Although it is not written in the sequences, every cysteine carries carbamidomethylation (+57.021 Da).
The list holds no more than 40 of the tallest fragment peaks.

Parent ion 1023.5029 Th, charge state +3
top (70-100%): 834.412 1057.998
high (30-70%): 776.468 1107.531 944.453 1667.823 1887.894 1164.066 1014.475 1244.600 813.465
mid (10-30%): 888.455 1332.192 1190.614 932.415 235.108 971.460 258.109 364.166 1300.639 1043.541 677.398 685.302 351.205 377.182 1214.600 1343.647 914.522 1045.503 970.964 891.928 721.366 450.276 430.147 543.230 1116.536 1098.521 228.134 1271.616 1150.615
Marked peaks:
1107.531,y22 2+
944.453,y19 2+
1887.894,y19
1244.600,y12
1332.192,y27 2+
932.415,y8
258.109,b3
351.205,int PPGV
1045.503,y9
1116.536,y10
1098.521,y10-H2O
Suggested sequence: EAGFPPGVVNIVPGYGPTAGAAISSHMDIDK as its M+1 isotope
Confidence in the match: moderate
Also possible: EAGFPPGVVN[Deamidated]IVPGYGPTAGAAISSHMDIDK - very low
The extra dalton could be deamidation or an isotope peak.
Neutral mass: 3067.487 Da (M+1 peak)

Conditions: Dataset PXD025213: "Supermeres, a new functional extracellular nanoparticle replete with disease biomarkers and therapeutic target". The biological material was derived from Homo sapiens. Digested with trypsin. Spectra from Q Exactive Plus, fragmentation method HCD.